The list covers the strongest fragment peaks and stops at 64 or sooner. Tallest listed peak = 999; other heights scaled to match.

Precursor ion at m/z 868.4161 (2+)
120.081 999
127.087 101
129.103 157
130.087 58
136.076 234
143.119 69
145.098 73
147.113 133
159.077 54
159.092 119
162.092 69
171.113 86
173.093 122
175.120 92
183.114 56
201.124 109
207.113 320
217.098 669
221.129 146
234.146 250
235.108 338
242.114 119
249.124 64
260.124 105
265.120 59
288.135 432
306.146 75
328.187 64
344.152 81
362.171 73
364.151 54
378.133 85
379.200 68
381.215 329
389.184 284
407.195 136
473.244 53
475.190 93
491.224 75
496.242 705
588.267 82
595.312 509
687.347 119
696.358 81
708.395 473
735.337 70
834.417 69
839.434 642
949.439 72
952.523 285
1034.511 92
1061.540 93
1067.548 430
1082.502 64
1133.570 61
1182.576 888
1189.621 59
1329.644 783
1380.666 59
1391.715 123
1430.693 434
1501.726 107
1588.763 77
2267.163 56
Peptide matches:
1. FSATFDDLMLVDFSK	0.99
Modified residues: none | Precursor mass error: +0.1 ppm | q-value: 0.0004 | Source protein: Glucose-6-phosphate isomerase (pgi, A0A0M9IGD9) | Location: 41-55 | Species: Enterobacter cloacae | Precursor neutral mass: 1734.818 Da | Order not fixed by the main ion series: none
Fragment assignments: {"120.081": "imm(F)", "1182.576": "y10", "1329.644": "y11", "496.242": "y4", "217.098": "b2-H2O", "839.434": "y7", "595.312": "y5", "708.395": "y6", "1430.693": "y12", "288.135": "b3-H2O", "1067.548": "y9", "235.108": "b2", "381.215": "y3", "207.113": "a2", "952.523": "y8", "389.184": "b4-H2O", "234.146": "y2", "129.103": "y1-H2O", "221.129": "internal-TF-CO", "407.195": "b4", "147.113": "y1", "173.093": "internal-AT", "242.114": "internal-SAT-H2O", "1501.726": "y13", "260.124": "internal-SAT", "475.190": "internal-DDLM", "378.133": "internal-FDD", "1588.763": "y14", "306.146": "b3", "362.171": "internal-VDF", "145.098": "internal-AT-CO", "379.200": "a4", "249.124": "internal-TF", "328.187": "internal-LVD", "130.087": "y1-NH3", "364.151": "internal-TFD", "159.077": "internal-SA", "473.244": "internal-DLML"}

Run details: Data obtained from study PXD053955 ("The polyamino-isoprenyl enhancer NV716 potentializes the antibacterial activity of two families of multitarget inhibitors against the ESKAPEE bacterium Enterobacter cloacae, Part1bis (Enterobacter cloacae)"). Species: Enterobacter cloacae. Recorded for this sample: strain: ATCC 23355; material: cell lysate; extract: streptavidin enrichment of click-labelled proteins. Proteolysis: trypsin. The spectra were recorded on Q Exactive Plus. Peaks come from MaxQuant's processed lists, in which most multiply charged fragments are given as 1+.